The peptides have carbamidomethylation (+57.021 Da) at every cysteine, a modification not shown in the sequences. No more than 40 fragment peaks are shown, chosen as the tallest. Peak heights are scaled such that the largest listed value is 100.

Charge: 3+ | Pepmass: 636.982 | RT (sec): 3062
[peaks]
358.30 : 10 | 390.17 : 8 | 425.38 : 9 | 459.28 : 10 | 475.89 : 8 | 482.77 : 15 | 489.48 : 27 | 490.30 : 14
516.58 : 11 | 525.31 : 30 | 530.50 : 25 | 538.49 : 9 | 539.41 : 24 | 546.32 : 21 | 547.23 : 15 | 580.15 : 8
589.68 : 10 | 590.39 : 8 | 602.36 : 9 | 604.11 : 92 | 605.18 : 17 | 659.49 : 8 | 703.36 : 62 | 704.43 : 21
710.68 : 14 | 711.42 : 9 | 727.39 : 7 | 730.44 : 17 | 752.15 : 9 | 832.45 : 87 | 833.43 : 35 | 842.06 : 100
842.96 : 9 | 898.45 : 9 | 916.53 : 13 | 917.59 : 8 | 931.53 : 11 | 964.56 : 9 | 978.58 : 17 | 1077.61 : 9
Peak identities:
390.17: y3
425.38: b8^2+
489.48: y4
539.41: b10^2+
580.15: y10-NH3^2+
604.11: b11^2+ or y5
659.49: b6-H2O
703.36: y6
704.43: y6 isotope
832.45: y7
833.43: y7 isotope
842.06: y15^2+
898.45: y16^2+
931.53: y8
978.58: b9
1077.61: b10
Candidates:
1) LLGQHQGDEVEVDVNEK, near certain, 99%
Elemental formula: C80H129N23O31
Monoisotopic mass: 1907.9225 Da
Share of listed intensity explained: 63%
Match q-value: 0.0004
Source protein: Transcription elongation factor GreA (greA, Q5ZZL8)
Precursor neutral mass: 1907.924 Da
Peptide ends: one end was not made by the enzyme

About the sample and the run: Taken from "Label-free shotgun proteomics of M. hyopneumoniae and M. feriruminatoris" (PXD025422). Species listed for the study: Mesomycoplasma hyopneumoniae 232 and Mycoplasma feriruminatoris. Washed cell pellets lysed in urea or SDS (FASP) buffer, reduced, alkylated, digested with Lys-C then trypsin, C18 desalted; nanoLC C18 120 min gradient on LTQ-Orbitrap Velos Pro, positive DDA top-20 CID. Sample conditions: strain: 232; material: cells; medium: Hayflick medium without glucose with 0.5% sodium pyruvate; time: 48 h growth. Digestion: trypsin. Spectra were recorded on LTQ Orbitrap Velos using CID fragmentation. The fragment scans are low resolution (about ±0.5 m/z).